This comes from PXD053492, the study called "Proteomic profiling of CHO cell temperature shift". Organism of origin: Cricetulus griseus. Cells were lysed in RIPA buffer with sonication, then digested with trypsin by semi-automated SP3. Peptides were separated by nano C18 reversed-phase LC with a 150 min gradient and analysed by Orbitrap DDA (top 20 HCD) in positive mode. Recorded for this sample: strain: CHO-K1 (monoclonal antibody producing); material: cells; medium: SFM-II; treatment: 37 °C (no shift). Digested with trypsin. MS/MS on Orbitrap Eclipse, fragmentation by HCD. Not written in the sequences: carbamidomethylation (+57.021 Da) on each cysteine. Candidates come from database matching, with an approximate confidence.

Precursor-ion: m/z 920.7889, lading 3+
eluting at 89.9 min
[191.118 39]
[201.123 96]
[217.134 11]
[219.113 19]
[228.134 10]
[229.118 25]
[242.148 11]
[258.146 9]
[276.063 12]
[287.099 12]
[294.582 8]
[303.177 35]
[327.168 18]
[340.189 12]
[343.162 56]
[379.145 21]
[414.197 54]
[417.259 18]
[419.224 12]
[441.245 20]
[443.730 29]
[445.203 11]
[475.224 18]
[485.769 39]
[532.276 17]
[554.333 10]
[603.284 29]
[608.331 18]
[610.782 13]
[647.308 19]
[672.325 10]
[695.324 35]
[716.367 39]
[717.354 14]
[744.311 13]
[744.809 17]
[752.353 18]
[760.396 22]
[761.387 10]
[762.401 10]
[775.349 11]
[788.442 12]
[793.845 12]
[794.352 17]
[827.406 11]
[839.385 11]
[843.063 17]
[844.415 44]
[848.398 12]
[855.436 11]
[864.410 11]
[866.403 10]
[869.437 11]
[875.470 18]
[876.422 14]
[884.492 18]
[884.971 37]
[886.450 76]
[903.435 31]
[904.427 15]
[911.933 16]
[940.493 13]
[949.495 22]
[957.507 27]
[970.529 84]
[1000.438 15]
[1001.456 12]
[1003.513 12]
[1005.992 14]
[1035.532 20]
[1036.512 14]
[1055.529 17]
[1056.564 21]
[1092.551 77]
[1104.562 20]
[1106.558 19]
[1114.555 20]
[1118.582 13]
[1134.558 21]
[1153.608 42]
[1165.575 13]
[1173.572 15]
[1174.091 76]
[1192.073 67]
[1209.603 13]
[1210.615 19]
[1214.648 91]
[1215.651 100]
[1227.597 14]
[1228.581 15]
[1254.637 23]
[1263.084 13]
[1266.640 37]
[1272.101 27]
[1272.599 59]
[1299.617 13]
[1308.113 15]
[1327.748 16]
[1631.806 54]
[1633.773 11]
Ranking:
* DINAYNGDEPTN[+0.9840]KLPFPIIDDKNR - fair
Precursor neutral mass: 2759.345 Da
Annotated peaks:
mz,ion
201.123,a2
229.118,b2
287.099,internal NGD
343.162,b3
414.197,b4
417.259,y3
485.769,y8 2+
532.276,y4
647.308,y5
760.396,y6
884.971,y15 2+
940.493,y16-H2O 2+
949.495,y16 2+
970.529,y8
1035.532,y18 2+
1092.551,y19 2+
1165.575,y20-NH3 2+
1174.091,y20 2+
1209.603,y21 2+
1214.648,y10
1215.651,y10 isotope
1227.597,b22-H2O 2+
1266.640,y22 2+
1327.748,y11